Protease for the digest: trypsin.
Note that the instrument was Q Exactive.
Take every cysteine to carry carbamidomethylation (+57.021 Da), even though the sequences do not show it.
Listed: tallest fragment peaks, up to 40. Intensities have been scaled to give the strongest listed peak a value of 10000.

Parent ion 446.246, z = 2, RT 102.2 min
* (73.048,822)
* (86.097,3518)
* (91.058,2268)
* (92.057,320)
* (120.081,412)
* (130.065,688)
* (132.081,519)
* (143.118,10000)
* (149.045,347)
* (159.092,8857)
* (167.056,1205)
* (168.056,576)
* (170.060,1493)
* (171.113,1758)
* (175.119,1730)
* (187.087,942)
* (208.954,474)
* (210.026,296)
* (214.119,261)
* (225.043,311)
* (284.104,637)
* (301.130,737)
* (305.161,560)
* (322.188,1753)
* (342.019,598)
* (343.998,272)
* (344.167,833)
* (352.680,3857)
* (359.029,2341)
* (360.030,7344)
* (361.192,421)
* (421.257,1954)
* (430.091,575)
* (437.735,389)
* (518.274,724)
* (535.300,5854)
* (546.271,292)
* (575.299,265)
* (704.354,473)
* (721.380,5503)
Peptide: GLWNVFR (firm, 99%)
Modified residues: none; Theoretical neutral mass: 890.4763 Da; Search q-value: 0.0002; Neutral mass: 890.477 Da
Peak annotations:
86.097 L/I immonium
120.081 F immonium
143.118 a2
159.092 W immonium
171.113 b2
175.119 y1
214.119 int. NV
301.130 int. WN
305.161 y2-NH3
322.188 y2
352.680 y5-NH3++
361.192 y5++
421.257 y3
437.735 p-NH3++
518.274 y4-NH3
535.300 y4
704.354 y5-NH3
721.380 y5